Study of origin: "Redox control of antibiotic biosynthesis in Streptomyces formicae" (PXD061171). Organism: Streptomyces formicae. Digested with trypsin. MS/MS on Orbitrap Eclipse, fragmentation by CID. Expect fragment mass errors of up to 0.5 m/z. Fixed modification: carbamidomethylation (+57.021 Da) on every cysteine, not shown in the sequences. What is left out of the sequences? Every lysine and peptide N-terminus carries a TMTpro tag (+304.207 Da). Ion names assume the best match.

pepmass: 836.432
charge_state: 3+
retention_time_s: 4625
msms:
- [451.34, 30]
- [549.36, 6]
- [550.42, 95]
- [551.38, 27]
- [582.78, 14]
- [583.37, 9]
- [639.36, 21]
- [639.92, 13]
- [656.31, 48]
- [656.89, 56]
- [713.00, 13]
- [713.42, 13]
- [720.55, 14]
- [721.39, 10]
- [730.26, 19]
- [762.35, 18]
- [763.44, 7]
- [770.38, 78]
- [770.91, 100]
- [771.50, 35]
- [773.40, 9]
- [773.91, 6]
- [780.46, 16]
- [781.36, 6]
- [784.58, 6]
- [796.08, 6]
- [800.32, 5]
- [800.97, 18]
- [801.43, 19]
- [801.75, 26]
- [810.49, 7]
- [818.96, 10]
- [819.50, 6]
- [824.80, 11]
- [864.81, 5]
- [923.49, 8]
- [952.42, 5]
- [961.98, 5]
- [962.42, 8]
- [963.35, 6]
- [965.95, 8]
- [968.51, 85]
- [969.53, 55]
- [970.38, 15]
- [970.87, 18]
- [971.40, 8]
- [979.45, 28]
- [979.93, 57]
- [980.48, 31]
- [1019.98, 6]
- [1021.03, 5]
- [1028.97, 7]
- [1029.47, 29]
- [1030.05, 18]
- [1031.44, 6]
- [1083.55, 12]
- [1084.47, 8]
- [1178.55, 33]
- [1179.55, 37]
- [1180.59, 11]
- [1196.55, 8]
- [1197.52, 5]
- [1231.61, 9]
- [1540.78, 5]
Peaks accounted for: {"y8": 968.51, "y9 +D": 1083.55, "y15²⁺": 864.81, "b4": 780.46, "b8²⁺": 582.78, "b9²⁺ +L": 639.36, "b10²⁺ +F": 713.00, "b11²⁺ +D": 770.91, "b12²⁺ +P": 818.96, "y18-H2O²⁺": 1028.97, "b15-H2O²⁺": 979.45, "b4-H2O or b11-NH3²⁺": 762.35, "b4 isotope": 781.36, "y8 isotope": 969.53, "y9 isotope": 1084.47}
What it could be:
1. QIPHPSAELFDPPELNQDR	0.90
PTMs: only the fixed ones
Monoisotopic mass: 2506.2777 Da
Intensity explained: 30%
Bond coverage: 6 of 18
Source protein: Siderophore synthetase component, ligase (KY5_5929, A0A291QHF0)
Location: 8-26
Organism: Streptomyces formicae
Residues the ladder does not order: Q1-H4, P5-E8, P13-R19